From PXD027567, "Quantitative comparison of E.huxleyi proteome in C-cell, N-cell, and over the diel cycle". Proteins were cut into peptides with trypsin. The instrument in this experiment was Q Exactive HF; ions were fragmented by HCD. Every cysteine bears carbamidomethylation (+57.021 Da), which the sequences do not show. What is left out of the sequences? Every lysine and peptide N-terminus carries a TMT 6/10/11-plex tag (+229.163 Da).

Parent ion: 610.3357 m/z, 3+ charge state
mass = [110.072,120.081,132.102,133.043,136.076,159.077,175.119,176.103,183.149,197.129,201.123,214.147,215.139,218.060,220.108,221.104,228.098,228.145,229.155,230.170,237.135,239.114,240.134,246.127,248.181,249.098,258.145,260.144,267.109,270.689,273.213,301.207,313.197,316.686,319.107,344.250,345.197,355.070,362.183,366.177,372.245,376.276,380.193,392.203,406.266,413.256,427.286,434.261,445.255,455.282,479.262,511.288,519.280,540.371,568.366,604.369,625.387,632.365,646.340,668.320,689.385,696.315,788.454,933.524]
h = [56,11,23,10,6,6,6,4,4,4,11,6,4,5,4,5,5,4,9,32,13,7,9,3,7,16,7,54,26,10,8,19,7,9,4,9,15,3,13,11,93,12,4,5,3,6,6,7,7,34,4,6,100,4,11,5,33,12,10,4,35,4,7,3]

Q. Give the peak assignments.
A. 132.102 y1, 511.288 y4, 301.207 b1, 372.245 b2, 519.280 b3, 632.365 b4, 689.385 b5, 788.454 b6, 455.282 b3-64, 568.366 b4-64, 625.387 b5-64, 273.213 a1, 344.250 a2, 604.369 a4, 159.077 int(TG), 201.123 int(VT), 218.060 int(GC), 237.135 int(VH), 239.114 int(HE-28), 240.134 int(GVT-18), 249.098 int(HE-18), 258.145 int(GVT), 267.109 int(HE), 319.107 int(TGC), 362.183 int(HEL-18), 366.177 int(VHE), 380.193 int(HEL), 479.262 int(LVHE), 110.072 imm(H), 133.043 imm(C(cam)), 230.170 tag ion

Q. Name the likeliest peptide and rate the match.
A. AAM(+15.99)LGVTGCLVHELL
ID confidence: almost certain

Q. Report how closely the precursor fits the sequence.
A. Computed m/z 610.3336, giving +3.4 ppm error.

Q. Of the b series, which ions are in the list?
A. b1, b2, b3, b4, b5 and b6.

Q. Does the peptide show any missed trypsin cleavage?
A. Zero missed sites.